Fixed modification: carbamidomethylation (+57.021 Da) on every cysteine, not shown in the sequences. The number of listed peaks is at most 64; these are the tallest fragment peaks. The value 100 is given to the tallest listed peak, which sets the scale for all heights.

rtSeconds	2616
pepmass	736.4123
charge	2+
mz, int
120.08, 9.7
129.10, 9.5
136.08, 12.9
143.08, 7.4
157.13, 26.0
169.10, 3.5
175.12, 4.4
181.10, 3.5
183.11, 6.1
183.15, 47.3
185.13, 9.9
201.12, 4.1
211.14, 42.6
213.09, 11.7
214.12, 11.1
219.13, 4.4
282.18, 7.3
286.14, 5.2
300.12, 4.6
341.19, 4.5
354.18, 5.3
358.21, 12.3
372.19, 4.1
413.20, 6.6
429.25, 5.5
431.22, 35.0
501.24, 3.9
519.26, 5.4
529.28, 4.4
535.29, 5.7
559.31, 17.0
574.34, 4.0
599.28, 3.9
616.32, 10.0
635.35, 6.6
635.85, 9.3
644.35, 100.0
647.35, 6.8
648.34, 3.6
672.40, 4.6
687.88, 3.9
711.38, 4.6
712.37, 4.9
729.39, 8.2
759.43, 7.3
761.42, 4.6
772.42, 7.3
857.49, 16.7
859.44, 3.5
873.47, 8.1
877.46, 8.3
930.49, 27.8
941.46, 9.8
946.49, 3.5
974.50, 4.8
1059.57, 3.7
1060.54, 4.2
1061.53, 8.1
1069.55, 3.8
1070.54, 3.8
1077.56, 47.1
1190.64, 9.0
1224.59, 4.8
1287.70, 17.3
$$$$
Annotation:
ion	m/z
F immonium	120.08
a2	157.13
int IP-CO	183.15
b2	185.13
y2-H2O	201.12
int IP	211.14
int PD	213.09
y2	219.13
b3	282.18
int PDS	300.12
int PLF	358.21
int GNSL	372.19
y4-H2O	413.20
y4	431.22
int PLFGN	529.28
y5	559.31
y12-H2O^2+	635.35
y12-NH3^2+	635.85
y12^2+	644.35
y6	672.40
y7	759.43
y8	873.47
y9	930.49
y10-NH3	1060.54
y10	1077.56
y11	1190.64
y12	1287.70
Match: AIPLFGNSLKPDSL [99%]
Modified residues: none; Theoretical neutral mass: 1470.8082 Da; Bond coverage: 10 of 13; From protein: Aldo-keto reductase family 7 member A3 (AKR7A3, O95154); Location: 78-91; Taxon: Homo sapiens; Measured neutral mass: 1470.810 Da; Order not fixed by the main ion series: A1-I2, P11-D12, S13-L14

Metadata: This one is from Homo sapiens. The experiment used HCD for fragmentation.